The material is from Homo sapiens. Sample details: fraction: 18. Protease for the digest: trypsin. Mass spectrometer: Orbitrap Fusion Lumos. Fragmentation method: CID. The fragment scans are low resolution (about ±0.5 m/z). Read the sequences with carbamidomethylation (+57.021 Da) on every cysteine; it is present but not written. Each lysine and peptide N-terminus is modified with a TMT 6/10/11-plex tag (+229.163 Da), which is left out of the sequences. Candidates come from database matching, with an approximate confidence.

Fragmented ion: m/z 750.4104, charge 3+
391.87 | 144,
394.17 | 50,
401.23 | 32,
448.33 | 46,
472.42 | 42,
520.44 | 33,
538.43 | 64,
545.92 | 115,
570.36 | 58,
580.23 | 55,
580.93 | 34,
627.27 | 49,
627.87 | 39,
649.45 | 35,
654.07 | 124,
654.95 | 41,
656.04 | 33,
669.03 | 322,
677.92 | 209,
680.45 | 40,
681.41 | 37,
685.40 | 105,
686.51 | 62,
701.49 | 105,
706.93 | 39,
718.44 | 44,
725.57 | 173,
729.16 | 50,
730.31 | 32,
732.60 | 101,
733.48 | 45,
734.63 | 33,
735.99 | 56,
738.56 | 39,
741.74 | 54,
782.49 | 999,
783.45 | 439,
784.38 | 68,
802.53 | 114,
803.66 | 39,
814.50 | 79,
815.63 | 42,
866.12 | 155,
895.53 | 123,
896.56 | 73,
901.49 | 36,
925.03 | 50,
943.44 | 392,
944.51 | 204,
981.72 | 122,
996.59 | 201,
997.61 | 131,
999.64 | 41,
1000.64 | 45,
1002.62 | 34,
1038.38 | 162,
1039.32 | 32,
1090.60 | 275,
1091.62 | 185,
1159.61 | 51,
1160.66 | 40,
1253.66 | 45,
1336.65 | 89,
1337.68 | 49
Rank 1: VIQDEEFYTLPFHLIR
Match probability: 99%
Lower-ranked matches: none found
Mods: only the fixed ones
Monoisotopic mass: 2248.2095 Da
Precursor mass error: -0.1 ppm
Bonds covered: 11 of 15
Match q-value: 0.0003
Protein match: Kelch-like protein 11 (KLHL11, Q9NVR0)
Position in protein: 235-250
Taxon: Homo sapiens
Precursor neutral mass: 2248.209 Da
Residues whose order the peaks leave open: V1-Q3, D4-E5, P11-F12
Annotated peaks: 391.87: y6²⁺, 401.23: y3, 448.33: y7²⁺, 538.43: y4, 545.92: b7²⁺, 570.36: b3, 627.27: b8²⁺, 654.07: y10²⁺, 669.03: b9-H2O²⁺, 677.92: b9²⁺, 685.40: y5 or b4, 718.44: y11²⁺, 725.57: b10-H2O²⁺, 782.49: y6, 783.45: y6 13C, 814.50: b5, 815.63: b5 13C, 895.53: y7, 896.56: y7 13C, 925.03: b13²⁺, 943.44: b6, 944.51: b6 13C, 981.72: b14²⁺, 996.59: y8, 997.61: y8 13C, 1038.38: b15²⁺, 1090.60: b7, 1091.62: b7 13C, 1159.61: y9, 1160.66: y9 13C, 1253.66: b8, 1336.65: b9-H2O